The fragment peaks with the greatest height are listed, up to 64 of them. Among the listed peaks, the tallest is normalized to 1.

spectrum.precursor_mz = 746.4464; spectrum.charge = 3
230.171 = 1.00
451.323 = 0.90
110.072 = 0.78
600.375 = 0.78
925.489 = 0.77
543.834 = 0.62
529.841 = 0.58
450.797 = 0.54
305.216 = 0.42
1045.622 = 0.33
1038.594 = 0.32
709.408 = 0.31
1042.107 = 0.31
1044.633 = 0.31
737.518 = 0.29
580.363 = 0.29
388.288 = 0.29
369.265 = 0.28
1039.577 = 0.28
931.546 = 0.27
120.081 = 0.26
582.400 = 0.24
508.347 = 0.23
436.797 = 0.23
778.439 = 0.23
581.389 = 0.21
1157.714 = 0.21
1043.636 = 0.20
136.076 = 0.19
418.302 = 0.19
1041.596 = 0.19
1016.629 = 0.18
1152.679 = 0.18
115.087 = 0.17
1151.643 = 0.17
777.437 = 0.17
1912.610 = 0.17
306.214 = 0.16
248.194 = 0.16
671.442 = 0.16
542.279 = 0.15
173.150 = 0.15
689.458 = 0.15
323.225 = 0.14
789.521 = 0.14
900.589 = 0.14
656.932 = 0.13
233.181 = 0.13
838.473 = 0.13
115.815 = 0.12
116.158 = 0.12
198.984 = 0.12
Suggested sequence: [+304.2071]-K[+304.2071]YWLISEEEK[+304.2071]
Probability correct: 0.90
Alternatives: none
Formula: C86[13C]21H168N16[15N]6O28 | Theoretical neutral mass: 2236.2925 Da | Species: Mus musculus
Ions assigned:
451.323 y1
580.363 y2
709.408 y3
925.489 y5
1151.643 y7
737.518 b1
369.265 b1^2+
900.589 b2
450.797 b2^2+
543.834 b3^2+
600.375 b4^2+
136.076 immonium Y
305.216 whole tag

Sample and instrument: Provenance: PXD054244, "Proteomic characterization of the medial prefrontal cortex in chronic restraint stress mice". Organism: Mus musculus. Experimental condition: material: medial prefrontal cortex. Proteins were digested with trypsin. The spectra were recorded on Orbitrap Fusion Lumos.